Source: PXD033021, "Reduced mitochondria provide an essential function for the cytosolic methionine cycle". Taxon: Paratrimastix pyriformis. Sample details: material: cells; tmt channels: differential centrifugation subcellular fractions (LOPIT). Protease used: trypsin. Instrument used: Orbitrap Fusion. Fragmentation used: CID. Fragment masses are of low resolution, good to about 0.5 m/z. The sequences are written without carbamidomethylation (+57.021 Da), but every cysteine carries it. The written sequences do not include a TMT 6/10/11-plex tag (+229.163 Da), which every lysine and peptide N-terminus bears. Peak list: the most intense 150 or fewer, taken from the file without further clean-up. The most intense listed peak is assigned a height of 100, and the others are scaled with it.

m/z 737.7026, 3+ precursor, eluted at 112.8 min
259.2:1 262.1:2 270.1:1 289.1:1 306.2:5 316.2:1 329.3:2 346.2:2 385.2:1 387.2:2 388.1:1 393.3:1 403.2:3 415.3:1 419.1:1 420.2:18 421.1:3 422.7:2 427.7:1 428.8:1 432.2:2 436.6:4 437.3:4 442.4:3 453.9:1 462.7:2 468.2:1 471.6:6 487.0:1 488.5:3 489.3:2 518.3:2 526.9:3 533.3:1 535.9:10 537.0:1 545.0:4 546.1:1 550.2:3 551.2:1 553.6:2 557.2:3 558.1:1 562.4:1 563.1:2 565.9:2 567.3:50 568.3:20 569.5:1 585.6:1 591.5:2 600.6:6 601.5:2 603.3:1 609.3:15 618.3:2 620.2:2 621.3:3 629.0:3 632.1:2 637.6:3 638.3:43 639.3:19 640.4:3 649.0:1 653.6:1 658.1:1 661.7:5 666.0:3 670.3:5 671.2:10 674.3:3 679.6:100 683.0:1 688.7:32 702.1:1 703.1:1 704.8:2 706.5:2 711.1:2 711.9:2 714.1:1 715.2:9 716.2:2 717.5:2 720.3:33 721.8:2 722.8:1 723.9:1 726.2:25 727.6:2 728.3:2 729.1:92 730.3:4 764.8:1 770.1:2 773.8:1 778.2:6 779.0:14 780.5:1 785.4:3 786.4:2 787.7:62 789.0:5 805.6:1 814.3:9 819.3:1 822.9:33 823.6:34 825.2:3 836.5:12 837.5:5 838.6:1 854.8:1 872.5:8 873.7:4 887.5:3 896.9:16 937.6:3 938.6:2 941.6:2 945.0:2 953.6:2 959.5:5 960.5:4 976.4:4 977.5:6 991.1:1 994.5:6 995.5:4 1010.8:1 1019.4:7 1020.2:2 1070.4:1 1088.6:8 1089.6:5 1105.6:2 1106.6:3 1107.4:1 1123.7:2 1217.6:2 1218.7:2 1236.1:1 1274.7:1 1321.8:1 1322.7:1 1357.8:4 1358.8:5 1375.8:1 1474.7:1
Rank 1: VLDNNSSEEGTVVAFNMR (confidence 0.99)
Molecular formula: C90[13C]4H152N25[15N]O33S | Error: +0.9 ppm | Share of listed intensity explained: 69% | Taxon: Paratrimastix pyriformis
Annotated peaks:
- 306.2: y2
- 420.2: y3
- 567.3: y4
- 638.3: y5
- 836.5: y7
- 937.6: y8
- 994.5: y9
- 1123.7: y10
- 670.3: y12 2+
- 329.3: b1
- 442.4: b2
- 671.2: b4
- 785.4: b5
- 872.5: b6
- 959.5: b7
- 1088.6: b8
- 1217.6: b9
- 609.3: b9 2+
- 688.7: b11 2+
- 787.7: b13 2+
- 822.9: b14 2+
- 896.9: b15 2+
- 953.6: b16 2+
- 403.2: y3-NH3
- 621.3: y5-NH3
- 720.3: y6-NH3
- 977.5: y9-NH3
- 1105.6: y10-H2O
- 679.6: b11-H2O 2+
- 729.1: b12-H2O 2+
- 887.5: b15-H2O 2+
- 814.3: b14-H2O 2+ or b14-NH3 2+
- 421.1: y3 M+1
- 568.3: y4 M+1
- 639.3: y5 M+1
- 786.4: b5 M+1
- 837.5: y7 M+1
- 873.7: b6 M+1
- 938.6: y8 M+1
- 960.5: b7 M+1
- 995.5: y9 M+1
- 1089.6: b8 M+1